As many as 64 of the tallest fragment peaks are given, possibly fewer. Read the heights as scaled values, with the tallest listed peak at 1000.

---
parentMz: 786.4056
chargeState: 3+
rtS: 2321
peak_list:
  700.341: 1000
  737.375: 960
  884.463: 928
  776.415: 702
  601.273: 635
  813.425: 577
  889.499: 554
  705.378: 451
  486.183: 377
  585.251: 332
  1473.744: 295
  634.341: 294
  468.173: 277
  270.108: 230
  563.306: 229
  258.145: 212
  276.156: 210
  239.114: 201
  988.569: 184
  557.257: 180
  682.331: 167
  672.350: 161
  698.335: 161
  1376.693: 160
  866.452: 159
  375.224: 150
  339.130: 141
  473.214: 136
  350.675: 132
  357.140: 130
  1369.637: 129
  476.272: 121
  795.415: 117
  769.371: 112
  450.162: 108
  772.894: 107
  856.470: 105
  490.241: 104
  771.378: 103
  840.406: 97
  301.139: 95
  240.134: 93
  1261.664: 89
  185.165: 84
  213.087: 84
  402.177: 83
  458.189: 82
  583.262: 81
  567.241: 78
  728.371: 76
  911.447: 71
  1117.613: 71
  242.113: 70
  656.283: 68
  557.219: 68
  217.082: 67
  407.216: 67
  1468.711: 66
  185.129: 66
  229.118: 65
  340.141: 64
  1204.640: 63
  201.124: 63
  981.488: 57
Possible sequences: not identified

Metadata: This sample is of Aliivibrio salmonicida LFI1238 origin. Cultures in minimal medium with 1% beta-chitin harvested at mid-exponential phase; supernatant, pellet and chitin-bound fractions; BugBuster lysis, TCA precipitation, short SDS-gel cleanup, in-gel trypsin digestion, C18 ZipTip; label-free LC-MS/MS on Q Exactive. Experimental condition: strain: LFI1238; medium: minimal medium with 1% beta-chitin as sole carbon source; time: mid-exponential phase. Digested with trypsin. Fragmentation was carried out by HCD, with Q Exactive as the instrument.